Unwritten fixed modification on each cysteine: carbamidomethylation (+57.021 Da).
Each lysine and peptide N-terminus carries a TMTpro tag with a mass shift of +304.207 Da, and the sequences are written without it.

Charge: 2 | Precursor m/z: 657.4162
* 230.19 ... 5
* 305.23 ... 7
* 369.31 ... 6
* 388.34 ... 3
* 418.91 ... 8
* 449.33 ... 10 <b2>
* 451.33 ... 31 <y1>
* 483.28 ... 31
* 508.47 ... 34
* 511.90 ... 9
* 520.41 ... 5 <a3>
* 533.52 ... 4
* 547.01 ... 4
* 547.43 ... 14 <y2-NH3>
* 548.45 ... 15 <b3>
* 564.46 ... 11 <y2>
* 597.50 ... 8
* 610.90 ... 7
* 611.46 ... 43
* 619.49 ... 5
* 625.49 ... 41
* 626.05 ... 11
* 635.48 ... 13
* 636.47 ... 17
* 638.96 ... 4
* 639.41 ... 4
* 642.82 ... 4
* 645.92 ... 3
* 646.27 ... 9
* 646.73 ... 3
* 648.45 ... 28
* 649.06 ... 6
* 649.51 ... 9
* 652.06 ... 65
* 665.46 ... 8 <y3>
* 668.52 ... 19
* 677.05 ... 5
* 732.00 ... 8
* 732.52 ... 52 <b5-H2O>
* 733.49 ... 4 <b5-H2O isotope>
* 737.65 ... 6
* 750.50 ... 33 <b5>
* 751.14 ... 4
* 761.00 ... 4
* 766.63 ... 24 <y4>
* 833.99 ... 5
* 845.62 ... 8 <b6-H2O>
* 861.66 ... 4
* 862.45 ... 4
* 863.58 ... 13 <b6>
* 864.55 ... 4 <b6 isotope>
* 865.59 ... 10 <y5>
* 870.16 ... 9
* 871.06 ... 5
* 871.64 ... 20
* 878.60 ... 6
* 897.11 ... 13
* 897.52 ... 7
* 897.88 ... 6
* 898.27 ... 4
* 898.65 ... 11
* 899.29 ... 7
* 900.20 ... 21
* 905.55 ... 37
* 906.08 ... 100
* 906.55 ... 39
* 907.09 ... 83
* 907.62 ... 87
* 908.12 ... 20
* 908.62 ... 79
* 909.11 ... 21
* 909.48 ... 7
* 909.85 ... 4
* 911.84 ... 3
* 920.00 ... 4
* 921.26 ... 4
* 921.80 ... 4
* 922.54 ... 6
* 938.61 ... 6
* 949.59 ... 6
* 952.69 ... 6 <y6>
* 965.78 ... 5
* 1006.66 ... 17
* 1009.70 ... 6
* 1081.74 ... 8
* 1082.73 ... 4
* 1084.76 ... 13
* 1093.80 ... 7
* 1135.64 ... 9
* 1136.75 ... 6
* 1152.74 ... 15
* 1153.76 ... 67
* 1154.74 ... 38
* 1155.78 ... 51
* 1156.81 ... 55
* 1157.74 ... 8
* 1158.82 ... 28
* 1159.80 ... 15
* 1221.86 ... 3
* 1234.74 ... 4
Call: GSVTTLK
Certainty: 90%
Precursor error: -2.5 ppm
Precursor neutral mass: 1312.818 Da

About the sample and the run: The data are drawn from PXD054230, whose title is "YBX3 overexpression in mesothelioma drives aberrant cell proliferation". The sample under study is from Homo sapiens. Sample conditions: material: cultured cells; extract: OOPS interface (RNA-bound proteins); mixed conditions: mesothelioma patient-derived cell lines 7T, 8T, 13T and healthy primary control cells. Digestion of the proteins employed trypsin. The instrument in this experiment was Orbitrap Fusion Lumos; ions were fragmented by CID. Expect fragment mass errors of up to 0.5 m/z.